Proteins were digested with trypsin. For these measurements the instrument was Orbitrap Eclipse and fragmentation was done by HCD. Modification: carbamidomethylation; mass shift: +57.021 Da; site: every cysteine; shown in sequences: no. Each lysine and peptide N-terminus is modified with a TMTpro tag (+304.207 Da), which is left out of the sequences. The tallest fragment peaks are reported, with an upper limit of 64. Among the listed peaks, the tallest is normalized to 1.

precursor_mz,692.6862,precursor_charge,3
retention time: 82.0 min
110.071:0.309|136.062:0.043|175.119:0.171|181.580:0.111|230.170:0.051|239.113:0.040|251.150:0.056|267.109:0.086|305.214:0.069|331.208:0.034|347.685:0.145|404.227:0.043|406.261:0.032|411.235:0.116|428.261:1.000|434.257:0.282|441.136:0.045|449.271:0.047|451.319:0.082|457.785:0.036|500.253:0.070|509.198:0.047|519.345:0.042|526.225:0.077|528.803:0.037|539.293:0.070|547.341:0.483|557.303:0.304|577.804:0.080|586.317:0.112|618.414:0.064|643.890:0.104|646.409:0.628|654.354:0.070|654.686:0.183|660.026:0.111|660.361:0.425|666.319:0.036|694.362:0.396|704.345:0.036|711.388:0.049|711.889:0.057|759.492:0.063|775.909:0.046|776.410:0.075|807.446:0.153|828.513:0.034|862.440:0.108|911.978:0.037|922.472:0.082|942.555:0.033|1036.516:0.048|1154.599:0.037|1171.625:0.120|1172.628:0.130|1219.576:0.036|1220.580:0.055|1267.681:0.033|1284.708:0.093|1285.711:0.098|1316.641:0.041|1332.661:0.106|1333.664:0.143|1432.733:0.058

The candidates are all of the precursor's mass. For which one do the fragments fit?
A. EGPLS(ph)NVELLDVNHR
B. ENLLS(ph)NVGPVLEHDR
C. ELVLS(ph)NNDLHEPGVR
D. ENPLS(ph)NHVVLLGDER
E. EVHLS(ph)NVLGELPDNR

ELVLS(ph)NNDLHEPGVR (C). The b and y ions that match come to 2 for A, 4 for B, 14 for C, 2 for D and 3 for E.

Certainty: near certain, 99%
Assignments:
m/z 110.07: H immonium
m/z 175.12: y1
m/z 239.11: int HE-CO
m/z 251.15: int LH
m/z 267.11: int HE
m/z 305.21: whole tag
m/z 331.21: y3
m/z 347.69: y6^2
m/z 404.23: y7^2
m/z 406.26: a1
m/z 411.24: y4-NH3
m/z 428.26: y4
m/z 434.26: b1
m/z 519.35: a2
m/z 539.29: y5-H2O
m/z 547.34: b2
m/z 557.30: y5
m/z 618.41: a3
m/z 646.41: b3
m/z 660.03: precursor-H3PO4^3
m/z 694.36: y6
m/z 711.39: b10-H3PO4^2
m/z 711.89: b10-H3PO4^2 13C
m/z 759.49: b4
m/z 775.91: b11-H3PO4^2
m/z 776.41: b11-H3PO4^2 13C
m/z 807.45: y7
m/z 828.51: b5-H3PO4
m/z 922.47: y8
m/z 942.56: b6-H3PO4
m/z 1036.52: y9
m/z 1171.63: b8-H3PO4
m/z 1172.63: b8-H3PO4 13C
m/z 1219.58: y11-H3PO4
m/z 1284.71: b9-H3PO4
m/z 1285.71: b9-H3PO4 13C
m/z 1332.66: y12-H3PO4
m/z 1333.66: y12-H3PO4 13C